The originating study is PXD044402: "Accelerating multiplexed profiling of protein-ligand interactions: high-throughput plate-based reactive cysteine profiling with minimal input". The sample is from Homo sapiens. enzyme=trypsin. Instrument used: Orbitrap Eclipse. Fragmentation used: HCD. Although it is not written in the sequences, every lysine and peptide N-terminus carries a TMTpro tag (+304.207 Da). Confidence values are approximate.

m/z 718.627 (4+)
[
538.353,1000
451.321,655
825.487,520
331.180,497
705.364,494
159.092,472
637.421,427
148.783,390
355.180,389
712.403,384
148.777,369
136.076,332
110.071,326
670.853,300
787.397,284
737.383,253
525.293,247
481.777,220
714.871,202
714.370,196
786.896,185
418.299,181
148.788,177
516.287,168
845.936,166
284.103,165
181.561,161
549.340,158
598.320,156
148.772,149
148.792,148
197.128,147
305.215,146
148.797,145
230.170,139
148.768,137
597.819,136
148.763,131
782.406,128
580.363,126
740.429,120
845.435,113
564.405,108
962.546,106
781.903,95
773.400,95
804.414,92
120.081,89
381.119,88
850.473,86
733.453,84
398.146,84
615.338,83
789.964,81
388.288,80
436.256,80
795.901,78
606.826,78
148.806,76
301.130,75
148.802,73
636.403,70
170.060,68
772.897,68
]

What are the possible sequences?
LMYIHSYQSYVWNNMVSK
Estimated confidence: very high
Alternatives: none found

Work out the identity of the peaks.
110.071: immonium H; 136.076: immonium Y; 159.092: immonium W; 301.130: internal-WN; 305.215: cleaved tag; 418.299: b1; 451.321: y1; 481.777: b5++; 516.287: b6-H2O++; 525.293: b6++; 538.353: y2; 549.340: b2; 597.819: b7-H2O++; 598.320: b7-H2O++ iso1; 606.826: b7++; 637.421: y3; 670.853: b8++; 705.364: b9-H2O++; 712.403: b3; 714.370: b9++; 714.871: b9++ iso1; 786.896: b10-H2O++; 787.397: b10-H2O++ iso1; 795.901: b10++; 825.487: b4; 845.435: b11++; 845.936: b11++ iso1; 962.546: b5

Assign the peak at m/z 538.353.
m/z 538.353 is assigned as y2, that is, the last 2 residues (SK), charge 1+.

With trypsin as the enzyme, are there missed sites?
It has none.